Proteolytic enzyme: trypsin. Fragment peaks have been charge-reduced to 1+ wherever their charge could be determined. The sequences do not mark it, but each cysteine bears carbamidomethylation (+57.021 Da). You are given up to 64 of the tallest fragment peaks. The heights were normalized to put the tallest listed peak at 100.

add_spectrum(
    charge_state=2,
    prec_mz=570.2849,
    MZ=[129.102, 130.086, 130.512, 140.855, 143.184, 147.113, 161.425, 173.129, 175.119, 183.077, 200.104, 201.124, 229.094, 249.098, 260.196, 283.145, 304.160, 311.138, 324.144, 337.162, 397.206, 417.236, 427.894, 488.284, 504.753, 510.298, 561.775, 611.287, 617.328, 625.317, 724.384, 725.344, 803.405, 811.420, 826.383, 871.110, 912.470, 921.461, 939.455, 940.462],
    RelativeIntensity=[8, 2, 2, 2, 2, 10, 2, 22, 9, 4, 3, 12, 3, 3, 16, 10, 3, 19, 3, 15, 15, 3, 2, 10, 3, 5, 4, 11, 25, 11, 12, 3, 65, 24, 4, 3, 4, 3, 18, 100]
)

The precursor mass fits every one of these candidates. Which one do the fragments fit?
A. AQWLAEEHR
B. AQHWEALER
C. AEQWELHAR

The answer is AQHWEALER, option B.

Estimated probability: 99%
Peak identities: y1 = 175.12, b2-NH3 = 183.08, b2 = 200.10, y2 = 304.16, int HW = 324.14, b3 = 337.16, y4 = 488.28, p-NH3++ = 561.78, y5 = 617.33, y6 = 803.41, y7 = 940.46